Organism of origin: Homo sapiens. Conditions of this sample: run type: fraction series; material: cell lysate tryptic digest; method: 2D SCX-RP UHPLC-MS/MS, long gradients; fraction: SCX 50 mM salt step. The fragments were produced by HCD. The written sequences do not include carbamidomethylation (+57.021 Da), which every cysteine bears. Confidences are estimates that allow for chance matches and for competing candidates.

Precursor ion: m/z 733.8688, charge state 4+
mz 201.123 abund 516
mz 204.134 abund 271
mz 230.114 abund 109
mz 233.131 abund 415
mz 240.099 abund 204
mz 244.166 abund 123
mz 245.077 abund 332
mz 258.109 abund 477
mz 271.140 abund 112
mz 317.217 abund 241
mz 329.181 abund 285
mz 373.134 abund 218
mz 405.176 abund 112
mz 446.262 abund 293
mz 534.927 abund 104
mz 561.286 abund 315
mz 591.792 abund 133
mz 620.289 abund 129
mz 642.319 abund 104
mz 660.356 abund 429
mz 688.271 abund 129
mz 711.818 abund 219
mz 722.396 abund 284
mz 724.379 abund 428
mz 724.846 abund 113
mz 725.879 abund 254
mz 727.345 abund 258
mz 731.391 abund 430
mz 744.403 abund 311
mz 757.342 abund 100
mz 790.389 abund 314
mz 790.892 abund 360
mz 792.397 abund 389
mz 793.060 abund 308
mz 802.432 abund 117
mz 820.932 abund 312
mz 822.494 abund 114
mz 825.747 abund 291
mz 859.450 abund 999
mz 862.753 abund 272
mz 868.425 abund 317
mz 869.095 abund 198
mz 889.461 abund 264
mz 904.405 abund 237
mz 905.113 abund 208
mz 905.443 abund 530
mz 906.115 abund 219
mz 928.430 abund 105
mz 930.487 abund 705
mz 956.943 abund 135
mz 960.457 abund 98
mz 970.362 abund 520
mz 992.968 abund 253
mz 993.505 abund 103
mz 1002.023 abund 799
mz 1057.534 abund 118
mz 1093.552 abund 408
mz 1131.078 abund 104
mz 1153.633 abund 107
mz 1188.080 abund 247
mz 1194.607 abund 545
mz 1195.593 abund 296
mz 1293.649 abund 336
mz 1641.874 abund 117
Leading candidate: SLQEVDEQPQHPLHVTYAGAAVDELGK isolated at M+1
Conf.: probable, 90%
Modified residues: none
Chemical formula: C128H199N35O44
Share of listed intensity explained: 57%
Bond coverage: 18 of 26
Organism: Homo sapiens
Matched peaks: b2 (201.123) | y2 (204.134) | QE-CO internal (230.114) | QE-H2O internal (240.099) | DE internal (245.077) | QE internal (258.109) | AGAA internal (271.140) | y3 (317.217) | b3 (329.181) | DEQ internal (373.134) | y4 (446.262) | y5 (561.286) | y6 (660.356) | y7 (731.391) | y22³⁺ (792.397) | y8 (802.432) | y16²⁺ (820.932) | y9 (859.450) | y24³⁺ (868.425) | y17²⁺ (889.461) | y10 (930.487) | b17-NH3²⁺ (992.968) | y19-NH3²⁺ (993.505) | y19²⁺ (1002.023) | y20-NH3²⁺ (1057.534) | y11 (1093.552) | y22²⁺ (1188.080) | y12 (1194.607) | y13 (1293.649)